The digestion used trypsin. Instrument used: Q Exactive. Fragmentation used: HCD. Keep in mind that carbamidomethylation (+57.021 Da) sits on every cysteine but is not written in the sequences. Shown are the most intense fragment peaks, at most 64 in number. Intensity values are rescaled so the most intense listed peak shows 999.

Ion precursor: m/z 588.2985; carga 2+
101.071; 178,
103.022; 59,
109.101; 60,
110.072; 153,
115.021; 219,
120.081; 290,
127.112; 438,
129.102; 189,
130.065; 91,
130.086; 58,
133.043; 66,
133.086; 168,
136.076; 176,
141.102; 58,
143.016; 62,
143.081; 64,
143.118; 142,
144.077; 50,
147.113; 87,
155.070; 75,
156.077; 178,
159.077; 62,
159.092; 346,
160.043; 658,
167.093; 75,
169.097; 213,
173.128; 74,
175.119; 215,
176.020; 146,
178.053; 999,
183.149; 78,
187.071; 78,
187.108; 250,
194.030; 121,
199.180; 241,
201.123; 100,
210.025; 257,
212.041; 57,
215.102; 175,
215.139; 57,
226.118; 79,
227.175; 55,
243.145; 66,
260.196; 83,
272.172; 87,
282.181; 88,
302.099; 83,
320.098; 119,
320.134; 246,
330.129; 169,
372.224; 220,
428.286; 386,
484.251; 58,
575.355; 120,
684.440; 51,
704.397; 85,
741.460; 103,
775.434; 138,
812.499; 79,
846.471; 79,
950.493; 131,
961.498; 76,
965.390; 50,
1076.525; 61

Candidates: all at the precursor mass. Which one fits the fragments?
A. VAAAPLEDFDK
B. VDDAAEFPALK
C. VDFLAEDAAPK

B. The counts of b and y ions that match are 2 for A, 11 for B and 4 for C.

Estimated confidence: 99%
Peak identities:
| m/z | ion |
|---|---|
| 147.113 | y1 |
| 260.196 | y2 |
| 428.286 | y4 |
| 575.355 | y5 |
| 704.397 | y6 |
| 775.434 | y7 |
| 846.471 | y8 |
| 961.498 | y9 |
| 1076.525 | y10 |
| 215.102 | b2 |
| 330.129 | b3 |
| 129.102 | y1-H2O |
| 130.086 | y1-NH3 |
| 187.108 | a2 |
| 282.181 | internal PAL |
| 302.099 | internal DDA |
| 120.081 | imm(F) |